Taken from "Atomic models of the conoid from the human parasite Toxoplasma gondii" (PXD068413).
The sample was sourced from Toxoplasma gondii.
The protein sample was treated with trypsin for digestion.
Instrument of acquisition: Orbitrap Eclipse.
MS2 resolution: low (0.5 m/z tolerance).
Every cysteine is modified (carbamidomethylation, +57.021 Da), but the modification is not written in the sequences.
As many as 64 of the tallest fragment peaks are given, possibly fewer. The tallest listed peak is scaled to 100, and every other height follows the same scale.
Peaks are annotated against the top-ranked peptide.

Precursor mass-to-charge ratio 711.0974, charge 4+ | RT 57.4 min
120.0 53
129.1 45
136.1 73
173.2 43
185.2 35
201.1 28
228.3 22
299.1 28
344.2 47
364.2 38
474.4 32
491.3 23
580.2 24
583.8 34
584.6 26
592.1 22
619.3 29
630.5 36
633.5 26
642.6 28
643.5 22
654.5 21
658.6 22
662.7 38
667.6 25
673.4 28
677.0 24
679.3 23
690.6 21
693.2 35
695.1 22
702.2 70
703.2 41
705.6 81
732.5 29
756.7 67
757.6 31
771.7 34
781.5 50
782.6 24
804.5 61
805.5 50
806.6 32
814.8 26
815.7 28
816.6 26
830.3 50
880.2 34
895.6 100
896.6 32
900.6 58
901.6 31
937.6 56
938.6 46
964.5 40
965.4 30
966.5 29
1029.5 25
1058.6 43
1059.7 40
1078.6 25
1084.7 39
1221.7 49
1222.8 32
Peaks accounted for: 120.0 immonium F, 129.1 y1-H2O, 136.1 immonium Y, 228.3 b2, 364.2 b7++, 592.1 b11++, 630.5 b6, 633.5 b12-H2O++, 642.6 b12++, 667.6 y5 or y17-H2O+++, 756.7 b14++, 781.5 y6, 782.6 y6 isotope, 830.3 b15++, 937.6 y8, 1084.7 y9
Top hit: KVIMSAPPKDDTPMFVM[Oxidation]GVNNDQYK
How sure: 85%
Competing matches: KVIMSAPPKDDTPM[Oxidation]FVMGVNNDQYK, probability 15%
Modifications: oxidation on M17; Calculated monoisotopic mass: 2840.3547 Da; Bond coverage: 10 of 24; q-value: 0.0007; From protein: Glyceraldehyde-3-phosphate dehydrogenase (GAPDH1, A0A125YJ40); Location: 266-290; Species: Toxoplasma gondii; Order taken from the database: K1-V2, I3-A6, P8-D11, P13-M14, G18-V19, N20-K25